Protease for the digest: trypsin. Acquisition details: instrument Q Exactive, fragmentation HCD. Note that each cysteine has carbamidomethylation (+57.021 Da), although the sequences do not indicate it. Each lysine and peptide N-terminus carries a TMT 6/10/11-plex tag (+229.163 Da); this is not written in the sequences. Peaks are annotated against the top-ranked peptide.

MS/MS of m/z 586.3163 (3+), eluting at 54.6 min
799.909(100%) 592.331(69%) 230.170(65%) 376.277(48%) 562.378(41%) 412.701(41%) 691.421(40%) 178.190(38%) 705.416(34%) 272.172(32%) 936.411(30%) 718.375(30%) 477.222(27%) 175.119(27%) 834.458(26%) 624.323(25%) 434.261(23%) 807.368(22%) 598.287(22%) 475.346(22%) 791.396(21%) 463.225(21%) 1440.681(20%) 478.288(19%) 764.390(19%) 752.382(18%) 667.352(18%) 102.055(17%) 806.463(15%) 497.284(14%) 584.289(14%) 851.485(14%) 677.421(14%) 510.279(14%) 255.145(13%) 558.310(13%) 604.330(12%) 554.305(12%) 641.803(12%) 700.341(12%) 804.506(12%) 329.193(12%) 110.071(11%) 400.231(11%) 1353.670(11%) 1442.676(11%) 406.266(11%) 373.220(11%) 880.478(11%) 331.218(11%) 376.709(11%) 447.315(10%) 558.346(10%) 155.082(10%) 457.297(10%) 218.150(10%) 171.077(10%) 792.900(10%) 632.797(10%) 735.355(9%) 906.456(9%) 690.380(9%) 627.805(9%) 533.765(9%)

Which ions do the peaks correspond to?
376.277 -> y1; 475.346 -> y2; 562.378 -> y3; 691.421 -> y4; 804.506 -> y5; 412.701 -> b4^2+; 477.222 -> b5^2+; 533.765 -> b6^2+; 598.287 -> b7^2+; 641.803 -> b8^2+; 807.368 -> b4-NH3; 936.411 -> b5-NH3; 632.797 -> b8-H2O^2+; 102.055 -> imm. E; 230.170 -> cleaved tag

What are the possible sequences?
YCRDEIESVK
Probability: 99%
Other contenders: none

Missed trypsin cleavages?
After R3; 1 in total.